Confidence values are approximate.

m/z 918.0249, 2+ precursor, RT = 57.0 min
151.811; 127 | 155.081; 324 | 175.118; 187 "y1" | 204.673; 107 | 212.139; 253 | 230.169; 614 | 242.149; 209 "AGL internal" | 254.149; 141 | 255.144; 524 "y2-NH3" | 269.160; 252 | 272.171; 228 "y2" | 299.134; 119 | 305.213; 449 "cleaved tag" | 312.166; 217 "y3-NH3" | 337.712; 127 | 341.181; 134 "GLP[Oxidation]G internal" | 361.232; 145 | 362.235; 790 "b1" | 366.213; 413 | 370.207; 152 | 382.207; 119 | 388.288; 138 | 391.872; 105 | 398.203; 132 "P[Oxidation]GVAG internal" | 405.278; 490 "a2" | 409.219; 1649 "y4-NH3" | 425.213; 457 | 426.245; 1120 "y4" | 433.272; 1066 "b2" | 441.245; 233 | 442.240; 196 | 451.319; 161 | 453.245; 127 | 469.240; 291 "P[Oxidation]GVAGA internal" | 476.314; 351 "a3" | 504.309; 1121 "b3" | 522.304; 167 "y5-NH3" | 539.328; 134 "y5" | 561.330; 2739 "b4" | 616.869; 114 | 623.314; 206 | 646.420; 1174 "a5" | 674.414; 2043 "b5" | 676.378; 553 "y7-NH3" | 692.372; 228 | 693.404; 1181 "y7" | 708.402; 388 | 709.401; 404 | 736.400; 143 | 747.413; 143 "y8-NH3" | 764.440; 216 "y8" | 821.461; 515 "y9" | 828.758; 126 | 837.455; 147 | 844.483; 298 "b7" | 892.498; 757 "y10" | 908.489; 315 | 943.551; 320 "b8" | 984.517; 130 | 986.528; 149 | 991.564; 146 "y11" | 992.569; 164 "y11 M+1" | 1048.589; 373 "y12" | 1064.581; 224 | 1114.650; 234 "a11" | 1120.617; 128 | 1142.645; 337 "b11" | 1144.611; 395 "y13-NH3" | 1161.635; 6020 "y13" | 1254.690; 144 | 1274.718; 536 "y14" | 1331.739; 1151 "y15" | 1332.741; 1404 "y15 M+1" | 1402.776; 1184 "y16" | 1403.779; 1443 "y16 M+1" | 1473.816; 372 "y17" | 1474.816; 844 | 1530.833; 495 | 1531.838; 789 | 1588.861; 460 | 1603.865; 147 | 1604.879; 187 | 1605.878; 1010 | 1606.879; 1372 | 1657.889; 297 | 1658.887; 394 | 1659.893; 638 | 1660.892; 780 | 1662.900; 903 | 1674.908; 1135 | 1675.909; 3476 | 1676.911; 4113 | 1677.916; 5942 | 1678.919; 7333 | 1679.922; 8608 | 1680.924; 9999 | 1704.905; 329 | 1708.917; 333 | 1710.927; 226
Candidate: [TMTpro]-GAAGLP[Oxidation]GVAGAPGLPGPR
Reliability: 75%
Runners-up: none of these, 25%
Neutral mass: 1834.035 Da

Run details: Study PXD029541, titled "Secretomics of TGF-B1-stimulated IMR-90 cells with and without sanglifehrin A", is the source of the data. Sample from Homo sapiens. Conditions of this sample: strain: IMR-90; material: lung fibroblast culture supernatant (secretome); method: TMT multiplexed, Orbitrap Fusion Lumos; extract: tryptic peptides. The proteins underwent trypsin digestion.